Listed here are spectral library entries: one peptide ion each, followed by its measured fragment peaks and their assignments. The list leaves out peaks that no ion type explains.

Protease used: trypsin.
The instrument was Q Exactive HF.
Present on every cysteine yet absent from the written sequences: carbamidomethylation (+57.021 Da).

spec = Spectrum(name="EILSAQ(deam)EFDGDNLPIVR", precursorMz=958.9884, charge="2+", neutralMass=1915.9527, mz=[175.118, 215.138, 243.133, 274.187, 338.206, 356.218, 425.239, 484.323, 496.274, 597.406, 711.449, 883.500, 998.526, 1145.592, 1146.589, 1274.638, 1275.631, 1385.675, 1403.687, 1474.725, 1561.746], i=[350, 651, 681, 56, 112, 57, 58, 1000, 55, 253, 410, 460, 609, 635, 733, 384, 457, 58, 237, 216, 374], ion=["y1", "a2", "b2", "y2", "b3-H2O", "b3", "b4-H2O", "y4", "b5-H2O", "y5", "y6", "y8", "y9", "y10", "y10 isotope", "y11", "y11 isotope", "y12-H2O", "y12", "y13", "y14"])
Confidence in the match: 0.98

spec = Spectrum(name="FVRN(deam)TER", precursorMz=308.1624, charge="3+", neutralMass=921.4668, mz=[158.092, 175.119, 259.639, 338.672, 371.203, 388.206, 405.208, 520.231], i=[73, 971, 38, 345, 221, 1000, 329, 34], ion=["y1-NH3", "y1", "b4++", "y5++", "internal VRN(deam)", "y6++", "y3", "y4"])
Confidence in the match: 0.99

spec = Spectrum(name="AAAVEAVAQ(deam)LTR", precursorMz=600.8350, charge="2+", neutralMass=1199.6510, mz=[143.081, 143.117, 171.112, 175.118, 201.122, 214.117, 215.138, 229.117, 300.154, 589.330, 688.400, 759.433, 888.475, 987.544], i=[149, 307, 138, 598, 488, 550, 140, 354, 301, 230, 226, 539, 1000, 66], ion=["b2", "internal AV-CO", "internal AV", "y1", "internal VE-CO", "b3", "internal LT", "internal VE", "internal AVE", "y5", "y6", "y7", "y8", "y9"])
Confidence in the match: 0.95